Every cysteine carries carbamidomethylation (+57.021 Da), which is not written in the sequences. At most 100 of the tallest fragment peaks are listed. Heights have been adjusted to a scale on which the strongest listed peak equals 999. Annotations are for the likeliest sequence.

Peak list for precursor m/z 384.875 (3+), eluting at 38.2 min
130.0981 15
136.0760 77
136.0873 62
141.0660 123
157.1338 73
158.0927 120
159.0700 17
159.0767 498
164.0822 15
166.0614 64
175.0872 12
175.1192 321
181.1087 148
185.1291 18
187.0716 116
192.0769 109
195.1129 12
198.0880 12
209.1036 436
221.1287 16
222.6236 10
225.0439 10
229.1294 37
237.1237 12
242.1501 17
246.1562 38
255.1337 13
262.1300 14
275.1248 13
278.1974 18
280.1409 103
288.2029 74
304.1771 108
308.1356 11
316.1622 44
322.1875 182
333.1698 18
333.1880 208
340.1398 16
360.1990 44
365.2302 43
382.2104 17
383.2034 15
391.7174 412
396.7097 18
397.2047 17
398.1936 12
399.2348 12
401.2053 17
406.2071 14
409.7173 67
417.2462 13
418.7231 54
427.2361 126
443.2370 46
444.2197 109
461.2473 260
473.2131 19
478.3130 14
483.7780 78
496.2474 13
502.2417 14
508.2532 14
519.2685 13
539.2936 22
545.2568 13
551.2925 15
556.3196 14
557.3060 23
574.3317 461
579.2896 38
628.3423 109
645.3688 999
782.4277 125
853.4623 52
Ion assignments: 175.1192 = y1+; 246.1562 = y2+; 333.1880 = y3+; 461.2473 = y4+; 574.3317 = y5+; 645.3688 = y6+; 782.4277 = y7+; 391.7174 = y7++; 853.4623 = y8+; 427.2361 = y8++; 483.7780 = y9++; 187.0716 = b2+; 508.2532 = b5+; 579.2896 = b6+; 158.0927 = y1-NH3+; 229.1294 = y2-NH3+; 316.1622 = y3-NH3+; 443.2370 = y4-H2O+; 444.2197 = y4-NH3+; 556.3196 = y5-H2O+; 557.3060 = y5-NH3+; 628.3423 = y6-NH3+; 383.2034 = y7-NH3++; 418.7231 = y8-NH3++; 159.0767 = a2+; 551.2925 = a6+; 157.1338 = internal AL-CO; 181.1087 = internal AH-CO; 185.1291 = internal AL; 209.1036 = internal AH; 242.1501 = internal LQ; 280.1409 = internal AHA; 322.1875 = internal LAH
Best hit: N(+0.98)ALAHALQSAR
Probability correct: 98%
Modified residues: deamidation on N1; Monoisotopic mass: 1151.6047 Da; Share of listed intensity explained: 81%; Backbone bonds with an ion: 9 of 10; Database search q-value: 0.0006; Residues whose order the peaks leave open: N1-A2

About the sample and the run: Sample origin: Mus musculus. Sample details: material: soleus muscle fiber sarcoplasm, laser-microdissected; extract: tryptic digest. The peptides come from proteins digested with trypsin. These spectra were measured on Q Exactive.